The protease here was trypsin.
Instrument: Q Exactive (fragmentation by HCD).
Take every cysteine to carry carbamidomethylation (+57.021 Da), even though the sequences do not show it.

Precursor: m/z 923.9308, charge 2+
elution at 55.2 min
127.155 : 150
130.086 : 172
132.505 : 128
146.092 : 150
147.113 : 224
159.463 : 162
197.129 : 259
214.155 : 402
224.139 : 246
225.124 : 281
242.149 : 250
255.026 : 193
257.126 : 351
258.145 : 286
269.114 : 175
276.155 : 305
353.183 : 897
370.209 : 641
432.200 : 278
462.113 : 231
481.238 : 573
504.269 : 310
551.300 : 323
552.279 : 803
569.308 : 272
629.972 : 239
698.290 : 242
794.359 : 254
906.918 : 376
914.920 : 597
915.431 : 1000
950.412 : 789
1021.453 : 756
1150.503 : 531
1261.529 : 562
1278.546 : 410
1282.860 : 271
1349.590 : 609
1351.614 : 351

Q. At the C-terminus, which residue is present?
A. Residue: lysine (K).

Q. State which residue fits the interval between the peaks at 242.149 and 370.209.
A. Measured gap 128.060 versus residue mass 128.059: a match to glutamine (Q).

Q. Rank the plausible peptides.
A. QLQQAQEAGMEEEVEK, very strong

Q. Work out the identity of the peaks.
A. 130.086: y1-NH3, 147.113: y1, 214.155: a2, 224.139: b2-H2O, 225.124: b2-NH3, 242.149: b2, 257.126: internal-QQ, 258.145: y2-H2O, 276.155: y2, 353.183: b3-NH3, 370.209: b3, 481.238: b4-NH3, 504.269: y4, 551.300: b5-H2O, 552.279: b5-NH3, 569.308: b5, 794.359: y14-H2O++, 914.920: precursor-H2O++, 915.431: precursor-NH3++, 950.412: y8, 1021.453: y9, 1150.503: y10, 1261.529: y11-NH3, 1278.546: y11, 1349.590: y12